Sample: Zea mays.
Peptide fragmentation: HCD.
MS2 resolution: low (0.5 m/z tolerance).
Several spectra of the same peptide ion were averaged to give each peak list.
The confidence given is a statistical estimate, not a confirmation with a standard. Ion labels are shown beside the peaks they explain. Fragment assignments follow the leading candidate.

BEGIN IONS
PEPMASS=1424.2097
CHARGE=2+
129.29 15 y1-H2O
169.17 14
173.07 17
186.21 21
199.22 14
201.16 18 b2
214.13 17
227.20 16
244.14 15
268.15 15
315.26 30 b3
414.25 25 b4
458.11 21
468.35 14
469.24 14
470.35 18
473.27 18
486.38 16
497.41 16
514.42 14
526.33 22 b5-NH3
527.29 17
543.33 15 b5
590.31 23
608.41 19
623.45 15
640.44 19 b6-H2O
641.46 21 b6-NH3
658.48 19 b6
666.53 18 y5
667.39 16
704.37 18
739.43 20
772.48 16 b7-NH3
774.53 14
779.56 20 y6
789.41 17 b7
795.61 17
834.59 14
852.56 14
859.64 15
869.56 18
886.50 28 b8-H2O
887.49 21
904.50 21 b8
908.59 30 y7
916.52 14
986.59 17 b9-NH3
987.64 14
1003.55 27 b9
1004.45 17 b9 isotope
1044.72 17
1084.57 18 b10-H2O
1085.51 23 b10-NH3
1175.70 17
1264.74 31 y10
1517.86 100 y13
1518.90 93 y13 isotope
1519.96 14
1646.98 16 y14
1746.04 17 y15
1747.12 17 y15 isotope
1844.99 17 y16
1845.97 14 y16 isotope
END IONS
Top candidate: SLNVEDMDVVVEPGVGWIELNEYLK (confidence 99%)
PTMs: none
Formula: C128H199N29O42S
Theoretical neutral mass: 2846.4048 Da
Matched intensity: 56%
Stretches of unproven order: S1-L2, P13-V15, G16-I18, N21-K25